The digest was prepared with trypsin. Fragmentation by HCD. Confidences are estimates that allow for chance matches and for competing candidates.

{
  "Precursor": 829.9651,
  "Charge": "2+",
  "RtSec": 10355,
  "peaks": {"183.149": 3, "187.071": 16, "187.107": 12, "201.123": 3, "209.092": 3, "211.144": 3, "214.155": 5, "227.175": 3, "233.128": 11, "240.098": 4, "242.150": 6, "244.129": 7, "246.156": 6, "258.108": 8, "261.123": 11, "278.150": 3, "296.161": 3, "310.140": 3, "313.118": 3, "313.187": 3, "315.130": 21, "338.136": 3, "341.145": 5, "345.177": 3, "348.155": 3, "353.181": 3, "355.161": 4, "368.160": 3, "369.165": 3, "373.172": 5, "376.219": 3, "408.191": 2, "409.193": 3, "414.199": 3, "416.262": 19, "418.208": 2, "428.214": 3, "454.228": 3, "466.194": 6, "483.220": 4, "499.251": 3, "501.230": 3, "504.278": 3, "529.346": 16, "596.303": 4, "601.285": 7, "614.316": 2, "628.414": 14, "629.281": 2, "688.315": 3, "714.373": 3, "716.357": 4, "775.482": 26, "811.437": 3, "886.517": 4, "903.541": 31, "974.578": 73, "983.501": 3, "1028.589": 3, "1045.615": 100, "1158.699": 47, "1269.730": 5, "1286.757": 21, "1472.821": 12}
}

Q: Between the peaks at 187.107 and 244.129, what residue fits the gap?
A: The gap equals 57.022 and corresponds to glycine (G), which has a residue mass of 57.021.

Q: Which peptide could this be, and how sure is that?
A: SVGEQLAAQFVIGLAR - 99%

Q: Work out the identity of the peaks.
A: y2 246.156; y4 416.262; y5 529.346; y6 628.414; y7 775.482; y8 903.541; y9 974.578; y10 1045.615; y11 1158.699; y12 1286.757; y14 1472.821; b2 187.107; b3 244.129; b4 373.172; b5 501.230; b6 614.316; y8-NH3 886.517; y10-NH3 1028.589; y12-NH3 1269.730; b4-H2O 355.161; b5-H2O 483.220; b6-H2O 596.303; a4 345.177; int(GE) 187.071; int(QL-CO) 214.155; int(EQ-H2O) 240.098; int(QL) 242.150; int(EQ) 258.108; int(QLA) 313.187; int(GEQ) 315.130; int(VGEQ) 414.199; int(AAQF) 418.208; int(GEQL) 428.214